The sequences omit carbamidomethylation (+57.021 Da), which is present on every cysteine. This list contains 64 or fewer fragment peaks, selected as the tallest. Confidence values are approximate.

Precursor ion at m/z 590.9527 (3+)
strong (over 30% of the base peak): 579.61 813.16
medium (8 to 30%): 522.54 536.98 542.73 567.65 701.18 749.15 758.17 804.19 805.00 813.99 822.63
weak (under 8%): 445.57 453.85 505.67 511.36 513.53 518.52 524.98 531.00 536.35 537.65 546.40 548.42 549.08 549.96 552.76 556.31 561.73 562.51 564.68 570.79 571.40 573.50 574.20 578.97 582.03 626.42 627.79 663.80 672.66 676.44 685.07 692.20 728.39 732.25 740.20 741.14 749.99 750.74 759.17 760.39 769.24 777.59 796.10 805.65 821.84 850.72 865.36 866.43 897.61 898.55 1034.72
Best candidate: AGQNGYHHRTEMNKK
Posterior probability: 0.99
PTMs: none; Monoisotopic mass: 1769.8380 Da; Mass error: -1.0 ppm; Intensity explained: 43%; Backbone bonds with an ion: 8 of 14; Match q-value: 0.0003; Neutral mass: 1769.836 Da
Fragment ions: 813.16 -> b14^2+; 758.17 -> y12^2+; 749.15 -> b13^2+ or y12-H2O^2+; 522.54 -> y8^2+; 567.65 -> y14^3+; 701.18 -> y11^2+; 728.39 -> b7; 574.20 -> b6-NH3; 453.85 -> y7^2+; 511.36 -> b9^2+; 626.42 -> b11^2+; 865.36 -> b8

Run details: Organism(s): Oryza sativa. Proteins were cut into peptides with trypsin. Instrument for these spectra: LTQ Orbitrap. Fragment m/z values are accurate only to about 0.5.